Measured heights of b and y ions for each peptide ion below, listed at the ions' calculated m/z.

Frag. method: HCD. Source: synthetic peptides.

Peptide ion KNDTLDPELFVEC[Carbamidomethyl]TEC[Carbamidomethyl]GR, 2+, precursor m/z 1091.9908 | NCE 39
175.119  716 = y1+
232.140  291 = y2+
243.145  581 = b2+
358.172  642 = b3+
392.171  1000 = y3+
521.214  316 = y4+
572.304  246 = b5+
622.261  245 = y5+
687.331  692 = b6+
701.348  105 = b12++
782.292  893 = y6+
911.335  524 = y7+
1010.403  411 = y8+
1157.471  570 = y9+
1270.555  324 = y10+
1496.651  882 = y12+

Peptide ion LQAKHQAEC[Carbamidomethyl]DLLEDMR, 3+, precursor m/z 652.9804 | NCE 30
175.119  109 = y1+
242.150  395 = b2+
306.159  1000 = y2+
313.187  42 = b3+
353.703  44 = b6++
389.222  55 = b7++
421.186  168 = y3+
453.743  135 = b8++
526.231  50 = y8++
533.759  113 = b9++
550.229  471 = y4+
591.272  467 = b10++
647.814  266 = b11++
663.313  711 = y5+
704.356  145 = b12++
706.399  39 = b6+
758.830  269 = y12++
776.397  303 = y6+
822.877  50 = y13++
826.391  229 = b14++
858.396  632 = y14++
891.424  328 = y7+
906.479  48 = b8+
922.425  130 = y15++
1051.455  282 = y8+
1180.497  131 = y9+
1251.534  125 = y10+

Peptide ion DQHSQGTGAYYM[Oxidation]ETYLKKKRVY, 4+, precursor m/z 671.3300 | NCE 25
182.081  20 = y1+
244.093  39 = b2+
327.136  20 = b6++
377.659  76 = b7++
381.152  46 = b3+
406.170  75 = b8++
411.271  16 = y6++
437.251  13 = y3+
441.689  157 = b9++
468.184  30 = b4+
492.274  50 = y11+++
523.220  80 = b10++
546.629  355 = y12+++
549.345  22 = y8++
565.346  24 = y4+
596.242  75 = b5+
599.869  96 = y9++
600.983  467 = y13+++
604.752  35 = b11++
624.662  113 = y14+++
643.669  188 = y15+++
653.264  70 = b6+
664.390  255 = y10++
677.352  43 = y16+++
678.270  24 = b12++
693.441  23 = y5+
696.359  25 = y17+++
737.908  572 = y11++
754.311  82 = b7+
768.056  35 = y19+++
793.315  37 = b14++
811.333  114 = b8+
813.742  58 = y20+++
819.440  1000 = y12++
882.370  329 = b9+
900.971  536 = y13++
936.490  100 = y14++
965.001  270 = y15++
1015.524  18 = y16++
1044.035  31 = y17++
1045.433  91 = b10+

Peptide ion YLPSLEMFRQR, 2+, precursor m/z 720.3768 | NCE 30
175.119  107 = y1+
277.155  62 = b2+
490.261  20 = y7++
582.303  1000 = y9++
638.845  91 = y10++
737.388  59 = y5+
1163.599  195 = y9+
1265.635  38 = b10+

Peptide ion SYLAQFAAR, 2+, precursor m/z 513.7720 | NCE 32
175.119  83 = y1+
246.156  54 = y2+
251.103  655 = b2+
296.664  21 = y5++
317.193  91 = y3+
332.182  6 = y6++
364.187  177 = b3+
388.724  15 = y7++
435.224  30 = b4+
464.262  280 = y4+
470.256  4 = y8++
563.282  4 = b5+
592.320  449 = y5+
663.357  1000 = y6+
710.351  2 = b6+
776.441  788 = y7+
939.505  6 = y8+

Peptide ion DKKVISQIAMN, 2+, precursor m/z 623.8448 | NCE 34
133.061  978 = y1+
244.129  406 = b2+
264.101  1000 = y2+
335.138  212 = y3+
336.208  41 = b6++
372.224  352 = b3+
448.222  46 = y4+
456.779  366 = b8++
471.293  640 = b4+
492.298  400 = b9++
557.818  90 = b10++
584.377  834 = b5+
663.313  31 = y6+
671.409  160 = b6+
799.467  729 = b7+
912.551  373 = b8+
983.588  569 = b9+
1003.560  49 = y9+
1114.629  50 = b10+

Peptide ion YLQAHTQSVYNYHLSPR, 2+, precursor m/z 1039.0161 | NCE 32
175.119  98 = y1+
272.172  400 = y2+
277.155  213 = b2+
359.204  621 = y3+
405.213  484 = b3+
472.288  291 = y4+
476.250  220 = b4+
596.293  17 = b10++
609.347  438 = y5+
613.309  435 = b5+
682.341  14 = y11++
714.357  343 = b6+
732.865  89 = y12++
772.410  240 = y6+
801.395  651 = y13++
803.376  27 = b13++
836.913  326 = y14++
842.416  181 = b7+
859.918  29 = b14++
886.453  291 = y7+
900.942  291 = y15++
903.434  39 = b15++
929.448  115 = b8+
957.484  135 = y16++
1028.516  126 = b9+
1049.516  610 = y8+
1148.585  244 = y9+
1191.579  55 = b10+
1235.617  639 = y10+
1305.622  72 = b11+
1363.675  643 = y11+
1464.723  1000 = y12+
1468.686  84 = b12+
1601.782  399 = y13+
1605.745  71 = b13+
1672.819  197 = y14+
1718.828  83 = b14+
1800.878  32 = y15+